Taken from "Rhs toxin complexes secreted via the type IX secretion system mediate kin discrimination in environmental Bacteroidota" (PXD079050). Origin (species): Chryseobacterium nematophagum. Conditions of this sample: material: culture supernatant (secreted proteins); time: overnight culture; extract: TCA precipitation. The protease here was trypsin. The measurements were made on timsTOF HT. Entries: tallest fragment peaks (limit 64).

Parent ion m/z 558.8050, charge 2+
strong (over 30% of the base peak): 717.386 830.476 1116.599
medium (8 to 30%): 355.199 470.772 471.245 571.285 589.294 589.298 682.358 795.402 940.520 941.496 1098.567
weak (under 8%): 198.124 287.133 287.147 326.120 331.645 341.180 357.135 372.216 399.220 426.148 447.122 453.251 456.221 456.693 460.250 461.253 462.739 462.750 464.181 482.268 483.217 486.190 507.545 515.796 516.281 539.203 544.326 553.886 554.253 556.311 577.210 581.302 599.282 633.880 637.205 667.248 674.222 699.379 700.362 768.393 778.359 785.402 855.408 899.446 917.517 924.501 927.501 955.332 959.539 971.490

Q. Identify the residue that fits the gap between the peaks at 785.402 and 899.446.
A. Spacing 114.044 -> asparagine (N), residue mass 114.043.

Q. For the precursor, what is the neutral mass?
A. A neutral mass of 1115.595 Da follows from (m/z − 1.00728) × 2.

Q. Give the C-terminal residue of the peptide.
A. The residue is lysine (K).

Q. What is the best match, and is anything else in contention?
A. SAQIKEGANAK
Match confidence: 0.99
Not ruled out: none

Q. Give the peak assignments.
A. b3 at 287.13, y5 at 460.25, y9-H2O(2+) at 470.77, y6-H2O at 571.29, y6 at 589.29, y7-H2O at 699.38, y7-NH3 at 700.36, y7 at 717.39, b8-NH3 at 768.39, b8 at 785.40, y8 at 830.48, b9 at 899.45, y9-H2O at 940.52, y9-NH3 at 941.50, parent at 1116.60

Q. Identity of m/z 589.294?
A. The peak at m/z 589.294 is assigned to y6, which represents the last 6 residues (EGANAK), charge 1+.